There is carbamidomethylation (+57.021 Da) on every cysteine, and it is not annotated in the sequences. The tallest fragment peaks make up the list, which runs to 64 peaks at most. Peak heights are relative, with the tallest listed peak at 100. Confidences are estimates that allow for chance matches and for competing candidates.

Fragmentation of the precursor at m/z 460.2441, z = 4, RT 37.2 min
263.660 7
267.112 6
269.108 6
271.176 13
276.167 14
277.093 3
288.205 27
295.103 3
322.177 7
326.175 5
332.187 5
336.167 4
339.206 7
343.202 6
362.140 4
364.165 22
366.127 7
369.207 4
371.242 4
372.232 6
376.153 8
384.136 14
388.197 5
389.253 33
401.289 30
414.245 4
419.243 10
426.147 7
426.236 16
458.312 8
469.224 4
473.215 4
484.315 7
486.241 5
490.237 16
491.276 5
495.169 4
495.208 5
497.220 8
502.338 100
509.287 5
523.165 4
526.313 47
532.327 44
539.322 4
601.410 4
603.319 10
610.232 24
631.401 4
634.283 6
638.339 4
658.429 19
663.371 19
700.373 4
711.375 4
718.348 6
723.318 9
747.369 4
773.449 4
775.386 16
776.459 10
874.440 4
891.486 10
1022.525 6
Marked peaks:
mz,ion
263.660,y4++
276.167,y2+
322.177,b3-H2O+
332.187,y5++
364.165,internal PEH
371.242,y3-H2O+
384.136,internal HMD
389.253,y3+
495.208,internal PEHM
497.220,internal HMDI
509.287,y4-NH3+
526.313,y4+
610.232,internal PEHMD
663.371,y5+
723.318,internal PEHMDI
776.459,y6+
891.486,y7+
1022.525,y8+
Proposed sequence: ELPIPEHMDIHHLTR
Confidence: confident
Mods: none | Elemental formula: C81H128N24O23S | Explained intensity: 34% | Bond coverage: 7 of 14 | From protein: ABC transporter domain-containing protein (LOC123410911, A0A8I6YFF4) | Residues: 117-131 | Species: Hordeum vulgare | Order not fixed by the main ion series: E1-H7, T14-R15

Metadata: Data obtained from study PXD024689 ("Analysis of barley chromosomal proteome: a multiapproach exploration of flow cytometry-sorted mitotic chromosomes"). Sampled organism(s): Hordeum vulgare. Sample conditions: strain: Morex. The protease used was trypsin. The measurements were made on maXis.